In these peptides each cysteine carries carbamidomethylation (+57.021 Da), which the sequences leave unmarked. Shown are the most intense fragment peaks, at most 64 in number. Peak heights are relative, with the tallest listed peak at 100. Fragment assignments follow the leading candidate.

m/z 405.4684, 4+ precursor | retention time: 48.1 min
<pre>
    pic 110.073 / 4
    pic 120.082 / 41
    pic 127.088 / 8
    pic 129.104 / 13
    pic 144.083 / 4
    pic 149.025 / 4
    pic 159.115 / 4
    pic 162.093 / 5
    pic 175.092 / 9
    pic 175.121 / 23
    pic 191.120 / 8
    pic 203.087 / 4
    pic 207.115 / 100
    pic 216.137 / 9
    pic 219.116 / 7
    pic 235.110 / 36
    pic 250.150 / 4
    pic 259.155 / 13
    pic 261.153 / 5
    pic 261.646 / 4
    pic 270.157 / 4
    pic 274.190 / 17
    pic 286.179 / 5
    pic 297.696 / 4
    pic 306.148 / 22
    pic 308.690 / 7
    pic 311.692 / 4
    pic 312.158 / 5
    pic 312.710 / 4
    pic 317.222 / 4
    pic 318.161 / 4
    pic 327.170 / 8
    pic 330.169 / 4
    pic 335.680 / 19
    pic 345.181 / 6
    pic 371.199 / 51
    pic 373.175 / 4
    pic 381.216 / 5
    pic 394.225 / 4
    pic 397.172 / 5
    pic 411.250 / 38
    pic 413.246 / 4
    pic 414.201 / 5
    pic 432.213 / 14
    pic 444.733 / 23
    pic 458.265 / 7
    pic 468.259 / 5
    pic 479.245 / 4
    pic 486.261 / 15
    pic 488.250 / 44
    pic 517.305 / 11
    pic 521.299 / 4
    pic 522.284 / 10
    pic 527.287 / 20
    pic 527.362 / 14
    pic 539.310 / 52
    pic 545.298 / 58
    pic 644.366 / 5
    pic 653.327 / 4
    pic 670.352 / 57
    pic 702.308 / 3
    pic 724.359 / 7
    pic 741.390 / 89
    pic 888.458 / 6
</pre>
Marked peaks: int SF-CO (207.115), y6 (741.390), b5 (545.298), y5 (670.352), y4 (539.310), y6++ (371.199), y8++ (488.250), imm(F) (120.082), y3 (411.250), int SF (235.110), y7++ (444.733), y1 (175.121), int SFA (306.148), b5-H2O (527.287), y5++ (335.680), y2 (274.190), b4 (432.213), a5 (517.305), y4-NH3 (522.284), b2 (216.137), int AM-CO (175.092), b3-H2O (327.170), int FA-CO (191.120), int KESL (458.265), int FA (219.116), y6-NH3 (724.359), y7 (888.458), b3 (345.181), b4-H2O (414.201), b6 (644.366), int ESL-H2O (312.158), int MQH (397.172), int ESL (330.169), y4-NH3++ (261.646), y5-NH3 (653.327), y3-NH3 (394.225), imm(H) (110.073), int AM (203.087), y4++ (270.157), y4-H2O (521.299), y8-H2O++ (479.245)
ID: SKESLVSFAMQHVR
Conf.: firm, 99%
Modifications: none; Calculated mass: 1617.8297 Da; Mass error: +9.1 ppm; Explained intensity: 86%; Backbone bonds with an ion: 12 of 13; Measured neutral mass: 1617.844 Da; Stretches of unproven order: S1-K2

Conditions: Sampled organism(s): Homo sapiens. Enzyme used for proteolysis: trypsin. Ion dissociation was performed by HCD.